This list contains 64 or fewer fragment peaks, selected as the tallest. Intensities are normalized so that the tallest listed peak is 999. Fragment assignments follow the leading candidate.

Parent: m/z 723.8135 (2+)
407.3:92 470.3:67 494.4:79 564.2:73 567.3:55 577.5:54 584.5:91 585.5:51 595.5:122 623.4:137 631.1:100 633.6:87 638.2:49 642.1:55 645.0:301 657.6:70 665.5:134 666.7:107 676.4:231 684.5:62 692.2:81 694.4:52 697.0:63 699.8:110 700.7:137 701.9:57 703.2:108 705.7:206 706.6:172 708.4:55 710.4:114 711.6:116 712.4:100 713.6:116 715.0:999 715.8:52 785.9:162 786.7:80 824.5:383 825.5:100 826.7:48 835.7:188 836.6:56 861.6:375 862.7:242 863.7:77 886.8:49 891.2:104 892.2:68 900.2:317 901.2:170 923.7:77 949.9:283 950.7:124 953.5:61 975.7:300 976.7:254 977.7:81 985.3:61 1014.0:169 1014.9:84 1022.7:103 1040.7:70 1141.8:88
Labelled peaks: {"y3 +PYK": 407.3, "y4 +S": 494.4, "y5 +T": 595.5, "y6 +D": 710.4, "y7 +N": 824.5, "y8 +V": 923.7, "y9 +W[Dioxidation]": 1141.8, "y10++ +M[Oxidation]": 645.0, "b5": 623.4, "b8 +NDT": 953.5, "b9 +S": 1040.7, "y5-H2O": 577.5, "b9-H2O": 1022.7, "p-H2O++": 715.0, "y7 isotope": 825.5}
Possible sequences:
- GTM[Oxidation]W[Dioxidation]VNDTSPYK | probable
Mods: oxidation on M3 and dioxidation on W4
Molecular formula: C62H91N15O23S
Precursor mass error: -0.6 ppm
Cleavages seen: 8 of 11
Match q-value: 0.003
Protein match: NADP-dependent oxidoreductase domain-containing protein (SELMODRAFT_441624, D8RLG7)
Residues: 302-313
Protein's organism: Selaginella moellendorffii
Stretches of unproven order: G1-T2, P10-K12

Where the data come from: The specimen is from Selaginella moellendorffii. Conditions of this sample: run type: fraction series; material: green tissue; extract: native protein extract, size exclusion chromatography; fraction: SEC fraction 26. The protease here was trypsin. Instrument of acquisition: Orbitrap Fusion Lumos. Fragment masses are of low resolution, good to about 0.5 m/z.